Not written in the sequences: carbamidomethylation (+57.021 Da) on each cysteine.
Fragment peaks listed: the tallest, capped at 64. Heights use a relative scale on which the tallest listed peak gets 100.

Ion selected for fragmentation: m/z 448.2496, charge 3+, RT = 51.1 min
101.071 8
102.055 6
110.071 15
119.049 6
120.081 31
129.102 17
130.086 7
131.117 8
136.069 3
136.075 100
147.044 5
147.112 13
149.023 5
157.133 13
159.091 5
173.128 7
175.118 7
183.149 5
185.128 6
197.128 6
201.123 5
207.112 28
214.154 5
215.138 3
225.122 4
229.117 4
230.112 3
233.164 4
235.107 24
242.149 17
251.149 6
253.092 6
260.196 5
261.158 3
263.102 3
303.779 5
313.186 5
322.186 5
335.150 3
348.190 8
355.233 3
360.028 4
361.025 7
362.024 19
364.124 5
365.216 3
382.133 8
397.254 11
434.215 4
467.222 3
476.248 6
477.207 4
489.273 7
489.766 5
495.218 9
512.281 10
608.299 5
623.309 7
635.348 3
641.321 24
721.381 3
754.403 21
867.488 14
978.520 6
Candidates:
#1 YALQILEDHLK - 0.99
Monoisotopic mass: 1341.7293 Da
Error: -1.7 ppm
Neutral mass: 1341.727 Da
Cleavage: one end was not made by the enzyme
Order not fixed by the main ion series: Y1-A2
Peak assignments:
101.071 8 Q immonium
102.055 6 E immonium
110.071 15 H immonium
119.049 6 unassigned
120.081 31 unassigned
129.102 17 y1-H2O
130.086 7 y1-NH3
131.117 8 unassigned
136.069 3 unassigned
136.075 100 Y immonium
147.044 5 unassigned
147.112 13 y1
149.023 5 unassigned
157.133 13 AL-CO internal
159.091 5 unassigned
173.128 7 unassigned
175.118 7 unassigned
183.149 5 unassigned
185.128 6 AL internal
197.128 6 unassigned
201.123 5 unassigned
207.112 28 a2
214.154 5 LQ-CO internal
215.138 3 unassigned
225.122 4 unassigned
229.117 4 unassigned
230.112 3 unassigned
233.164 4 unassigned
235.107 24 b2
242.149 17 LQ internal
251.149 6 HL internal
253.092 6 DH internal
260.196 5 y2
261.158 3 unassigned
263.102 3 unassigned
303.779 5 unassigned
313.186 5 ALQ internal
322.186 5 unassigned
335.150 3 unassigned
348.190 8 b3
355.233 3 LQI internal
360.028 4 unassigned
361.025 7 unassigned
362.024 19 unassigned
364.124 5 EDH-H2O internal
365.216 3 unassigned
382.133 8 EDH internal
397.254 11 y3
434.215 4 unassigned
467.222 3 unassigned
476.248 6 b4
477.207 4 unassigned
489.273 7 y8-H2O++
489.766 5 y8-NH3++
495.218 9 LEDH internal
512.281 10 y4
608.299 5 unassigned
623.309 7 y5-H2O
635.348 3 unassigned
641.321 24 y5
721.381 3 unassigned
754.403 21 y6
867.488 14 y7
978.520 6 y8-NH3

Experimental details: This sample is of Actinia fragacea origin. The sample: extract: SDT buffer protein extract, trypsin digest. The proteins had been digested by trypsin. For these measurements the instrument was Q Exactive HF and fragmentation was done by HCD.